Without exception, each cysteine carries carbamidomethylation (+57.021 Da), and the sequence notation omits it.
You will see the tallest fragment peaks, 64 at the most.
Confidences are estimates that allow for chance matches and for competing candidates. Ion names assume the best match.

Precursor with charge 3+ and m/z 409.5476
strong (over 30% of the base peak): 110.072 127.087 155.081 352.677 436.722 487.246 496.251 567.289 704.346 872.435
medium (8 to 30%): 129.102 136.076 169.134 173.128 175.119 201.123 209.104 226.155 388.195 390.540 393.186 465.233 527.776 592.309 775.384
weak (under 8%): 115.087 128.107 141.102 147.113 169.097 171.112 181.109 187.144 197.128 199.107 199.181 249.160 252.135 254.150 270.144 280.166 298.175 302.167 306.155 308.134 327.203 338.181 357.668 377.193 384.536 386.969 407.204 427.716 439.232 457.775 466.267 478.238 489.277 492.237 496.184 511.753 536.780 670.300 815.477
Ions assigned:
m/z 175.119: y1 +R
m/z 338.181: y2 +Y
m/z 439.232: y3 +T
m/z 496.251: y4 +G
m/z 567.289: y5 +A
m/z 704.346: y6 +H
m/z 352.677: y6^2
m/z 775.384: y7 +A
m/z 388.195: y7^2
m/z 872.435: y8 +P
m/z 436.722: y8^2
m/z 487.246: y9^2 +T
m/z 536.780: y10^2 +V
m/z 390.540: y11^3 +P
m/z 155.081: b2 +GP
m/z 254.150: b3 +V
m/z 478.238: y4-18
m/z 427.716: y8-18^2
m/z 527.776: y10-18^2
m/z 127.087: a2
m/z 226.155: a3
m/z 141.102: internal PA-28
m/z 169.097: internal PA
m/z 169.134: internal PV-28
m/z 171.112: internal TP-28
m/z 173.128: internal VT-28
m/z 181.109: internal AH-28
m/z 197.128: internal PV
m/z 199.107: internal TP
m/z 201.123: internal VT
m/z 209.104: internal AH
m/z 252.135: internal TPA-18
m/z 270.144: internal TPA
m/z 280.166: internal PVT-18
m/z 298.175: internal PVT
m/z 306.155: internal PAH
m/z 377.193: internal PAHA
m/z 407.204: internal TPAH
m/z 466.267: internal PVTPA
m/z 110.072: H immonium
m/z 136.076: Y immonium
Peptide: GPVTPAHAGTYR
Probability correct: 99%
Next best: none
Elemental formula: C54H83N17O16; Monoisotopic mass: 1225.6204 Da; Mass error: +0.5 ppm; Matched intensity: 88%; Bond coverage: 11 of 11; Precursor neutral mass: 1225.621 Da

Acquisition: The biological material was derived from Homo sapiens. The data were collected using HCD fragmentation.